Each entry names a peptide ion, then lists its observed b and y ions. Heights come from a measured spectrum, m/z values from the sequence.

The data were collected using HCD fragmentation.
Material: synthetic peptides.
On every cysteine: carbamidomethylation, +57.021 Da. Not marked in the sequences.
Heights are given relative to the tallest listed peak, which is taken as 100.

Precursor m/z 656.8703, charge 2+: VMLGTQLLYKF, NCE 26
166.086 74 y1
231.116 60 b2
294.181 40 y2
344.200 8 b3
457.245 20 y3
541.816 18 y9++
570.329 10 y4
607.336 10 y10++
683.413 6 y5
811.471 8 y6
912.519 10 y7
969.540 72 y8
1019.559 18 b9
1082.625 100 y9
1213.665 14 y10

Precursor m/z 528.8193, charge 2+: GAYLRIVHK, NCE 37
129.066 13 b2
147.113 63 y1
281.161 5 b5++
284.172 48 y2
292.129 24 b3
337.703 3 b6++
383.240 6 y3
405.213 8 b4
455.767 14 b8++
496.324 3 y4
500.309 4 y8++
561.314 70 b5
652.425 10 y5
674.398 51 b6
765.509 16 y6
773.467 100 b7
910.526 42 b8

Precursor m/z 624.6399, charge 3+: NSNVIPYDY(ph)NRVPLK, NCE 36
147.113 20 y1
202.082 47 b2
260.197 6 y2
316.125 19 b3
357.250 23 y3
415.194 14 b4
485.250 2 y7++
542.763 4 y8++
612.419 3 y5
624.295 21 y9++
672.821 100 y10++
726.462 4 y6
729.363 9 y11++
969.492 10 y7
1084.519 22 y8
1247.582 17 y9
1344.635 28 y10

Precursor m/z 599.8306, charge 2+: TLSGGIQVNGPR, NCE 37
175.119 10 y1
215.139 34 b2
272.172 7 y2
302.171 3 b3
416.214 3 b5
443.236 17 y4
542.305 19 y5
670.363 41 y6
783.447 8 y7
840.469 12 y8
897.490 31 y9
984.522 100 y10

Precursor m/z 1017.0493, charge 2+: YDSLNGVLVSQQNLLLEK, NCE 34
147.113 30 y1
276.155 23 y2
279.098 72 b2
366.130 72 b3
389.239 41 y3
479.214 15 b4
502.324 44 y4
593.257 13 b5
615.408 28 y5
729.451 28 y6
857.509 18 y7
985.568 18 y8
1072.600 100 y9
1171.668 49 y10
1284.752 80 y11
1440.842 35 y13
1554.885 17 y14

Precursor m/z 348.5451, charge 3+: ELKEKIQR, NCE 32
175.119 42 y1
208.634 2 y3++
272.682 7 y4++
303.178 100 y2
337.203 7 y5++
371.229 6 b3
401.251 21 y6++
416.262 72 y3
457.793 2 y7++
544.357 39 y4
673.399 51 y5
801.494 3 y6

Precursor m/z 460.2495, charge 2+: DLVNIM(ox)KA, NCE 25
218.150 12 y2
229.118 85 b2
328.187 16 b3
346.194 19 y6++
365.185 20 y3
402.736 3 y7++
415.726 2 b7++
442.230 6 b4
478.269 17 y4
555.314 3 b5
592.312 91 y5
691.381 100 y6
702.349 7 b6

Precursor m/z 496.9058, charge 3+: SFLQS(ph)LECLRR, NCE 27
175.119 6 y1
235.108 49 b2
302.671 4 y4++
348.192 6 b3
367.192 13 y5++
423.734 12 y6++
507.234 16 y7++
571.263 9 y8++
627.805 100 y9++
701.339 6 y10++
733.377 2 y5
846.461 1 y6

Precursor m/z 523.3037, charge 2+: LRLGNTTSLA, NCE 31
203.139 39 y2
270.192 7 b2
290.171 6 y3
328.198 10 b6++
378.722 2 b7++
383.277 2 b3
391.219 10 y4
422.238 4 b8++
440.298 2 b4
478.780 1 b9++
554.341 10 b5
655.389 16 b6
756.436 26 b7
843.468 100 b8
956.552 8 b9

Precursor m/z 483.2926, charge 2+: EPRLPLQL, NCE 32
132.102 41 y1
260.160 15 y2
297.174 10 b5++
353.716 3 b6++
383.204 10 b3
417.745 10 b7++
593.341 3 b5
706.425 100 b6
834.483 26 b7

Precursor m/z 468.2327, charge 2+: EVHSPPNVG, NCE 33
175.108 26 y2
275.635 7 b5++
324.161 18 b6++
366.177 20 b3
381.182 6 b7++
453.209 45 b4
550.262 19 b5
761.358 100 b7

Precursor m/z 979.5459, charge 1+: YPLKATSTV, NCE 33
219.134 6 y2
261.123 100 b2
374.207 36 b3
502.302 58 b4
573.340 70 b5
606.346 43 y6
674.387 33 b6
719.430 4 y7
761.419 17 b7
816.483 18 y8
862.467 18 b8